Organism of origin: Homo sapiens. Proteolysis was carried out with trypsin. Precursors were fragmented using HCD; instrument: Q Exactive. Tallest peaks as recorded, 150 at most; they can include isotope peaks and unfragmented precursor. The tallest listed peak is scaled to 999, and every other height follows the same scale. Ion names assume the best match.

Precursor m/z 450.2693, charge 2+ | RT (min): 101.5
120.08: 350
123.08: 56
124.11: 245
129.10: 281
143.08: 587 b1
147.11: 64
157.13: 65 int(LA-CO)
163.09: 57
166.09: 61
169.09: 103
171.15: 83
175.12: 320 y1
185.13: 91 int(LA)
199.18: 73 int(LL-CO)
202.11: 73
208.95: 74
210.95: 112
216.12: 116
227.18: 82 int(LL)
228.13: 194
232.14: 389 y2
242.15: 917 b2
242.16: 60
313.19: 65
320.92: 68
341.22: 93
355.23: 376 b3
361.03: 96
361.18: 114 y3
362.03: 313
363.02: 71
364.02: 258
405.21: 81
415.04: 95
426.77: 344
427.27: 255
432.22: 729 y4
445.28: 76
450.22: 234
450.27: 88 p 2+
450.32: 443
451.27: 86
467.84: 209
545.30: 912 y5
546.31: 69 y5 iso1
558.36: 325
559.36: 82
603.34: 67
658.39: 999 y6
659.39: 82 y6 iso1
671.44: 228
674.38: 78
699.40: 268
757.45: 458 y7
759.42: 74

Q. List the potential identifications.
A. (+43.01)-VVLLAEGR
Confidence in the match: 90%

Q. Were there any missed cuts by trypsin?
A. There are none.

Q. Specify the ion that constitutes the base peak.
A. m/z 658.39 corresponds to y6, i.e. the last 6 residues (LLAEGR), charge 1+.

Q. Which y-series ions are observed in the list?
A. y1, y2, y3, y4, y5, y6 and y7.

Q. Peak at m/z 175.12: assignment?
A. m/z 175.12 is labelled y1, which refers to the last residue (R), charge 1+.